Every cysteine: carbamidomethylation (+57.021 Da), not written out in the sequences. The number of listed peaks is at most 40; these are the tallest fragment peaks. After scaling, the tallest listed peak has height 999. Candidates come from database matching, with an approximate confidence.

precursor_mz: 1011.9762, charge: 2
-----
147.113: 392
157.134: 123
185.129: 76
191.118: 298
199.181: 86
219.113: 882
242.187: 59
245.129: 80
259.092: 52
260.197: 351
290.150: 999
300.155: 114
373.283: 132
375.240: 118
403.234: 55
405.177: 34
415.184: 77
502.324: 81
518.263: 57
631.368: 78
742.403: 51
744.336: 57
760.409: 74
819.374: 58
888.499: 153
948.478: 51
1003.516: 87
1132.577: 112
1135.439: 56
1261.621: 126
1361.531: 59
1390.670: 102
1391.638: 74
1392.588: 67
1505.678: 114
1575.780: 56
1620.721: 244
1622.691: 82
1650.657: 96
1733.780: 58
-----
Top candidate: FAALDN[Deamidated]EEEDKEEEIIK
Estimated probability: 99%
PTMs: deamidation on N6
Protein: ATP-binding cassette sub-family F member 1 (ABCF1, Q8NE71)
Taxon: Homo sapiens
Observed mass: 2021.938 Da
Order not shown by the fragments: F1-A2
Labelled peaks: 147.11 y1, 157.13 int. AL-28, 185.13 int. AL, 191.12 a2, 219.11 b2, 242.19 y2-18, 259.09 int. EE, 260.20 y2, 290.15 b3, 300.16 int. ALD, 373.28 y3, 375.24 a4, 403.23 b4, 415.18 int. ALDN[Deamidated], 502.32 y4, 518.26 b5, 631.37 y5, 742.40 y6-18, 744.34 y12-18^2, 760.41 y6, 888.50 y7, 1003.52 y8, 1132.58 y9, 1135.44 b10, 1261.62 y10, 1390.67 y11, 1392.59 b12, 1505.68 y12, 1620.72 y13, 1650.66 b14, 1733.78 y14

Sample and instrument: Taxonomy: Homo sapiens. Experimental condition: material: cell line; strain: CAOV3. Proteins were digested with trypsin. Fragmentation technique: HCD.